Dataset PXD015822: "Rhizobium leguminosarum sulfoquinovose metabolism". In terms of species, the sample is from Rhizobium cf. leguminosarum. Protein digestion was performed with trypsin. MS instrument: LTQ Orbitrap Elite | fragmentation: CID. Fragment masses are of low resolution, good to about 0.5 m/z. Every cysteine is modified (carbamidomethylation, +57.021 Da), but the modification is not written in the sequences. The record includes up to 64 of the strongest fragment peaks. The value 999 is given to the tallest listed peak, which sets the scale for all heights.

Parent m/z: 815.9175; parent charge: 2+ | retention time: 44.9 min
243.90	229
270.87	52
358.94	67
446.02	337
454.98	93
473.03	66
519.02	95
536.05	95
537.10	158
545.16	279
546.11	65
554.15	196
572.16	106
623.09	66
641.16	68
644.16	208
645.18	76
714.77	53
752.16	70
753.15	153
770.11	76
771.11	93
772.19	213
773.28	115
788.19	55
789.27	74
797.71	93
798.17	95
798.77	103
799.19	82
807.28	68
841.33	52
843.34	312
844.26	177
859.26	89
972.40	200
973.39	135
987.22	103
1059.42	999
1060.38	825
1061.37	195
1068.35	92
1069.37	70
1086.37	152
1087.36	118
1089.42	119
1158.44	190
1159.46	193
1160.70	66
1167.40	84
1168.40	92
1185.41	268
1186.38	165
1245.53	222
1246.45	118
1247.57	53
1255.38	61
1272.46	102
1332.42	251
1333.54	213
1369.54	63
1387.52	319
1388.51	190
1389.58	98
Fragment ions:
243.90	y(2)
358.94	y(3)
446.02	y(4)
454.98	b(6)-H2O
473.03	b(6)
545.16	y(5)
546.11	y(5) 13C
554.15	b(7)-H2O
572.16	b(7)
623.09	y(12)(2+)
641.16	b(8)-H2O
644.16	y(6)
645.18	y(6) 13C
770.11	b(9)-H2O
772.19	y(7)
773.28	y(7) 13C
788.19	b(9)
841.33	b(10)-H2O
843.34	y(8)
844.26	y(8) 13C
859.26	b(10)
972.40	y(9)
973.39	y(9) 13C
987.22	b(11)
1059.42	y(10)
1060.38	y(10) 13C
1068.35	b(12)-H2O
1086.37	b(12)
1087.36	b(12) 13C
1158.44	y(11)
1167.40	b(13)-H2O
1168.40	b(13)-NH3
1185.41	b(13)
1186.38	b(13) 13C
1245.53	y(12)
1246.45	y(12) 13C
1255.38	b(14)-NH3
1272.46	b(14)
1332.42	y(13)
1333.54	y(13) 13C
1369.54	b(15)-H2O
1387.52	b(15)
1388.51	b(15) 13C
Best hit: GAGLSSVSEAQVVSDPK (0.99)
Formula: C68H115N19O27 | Matched intensity: 79% | Backbone bonds with an ion: 12 of 16 | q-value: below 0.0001 | Observed mass: 1629.820 Da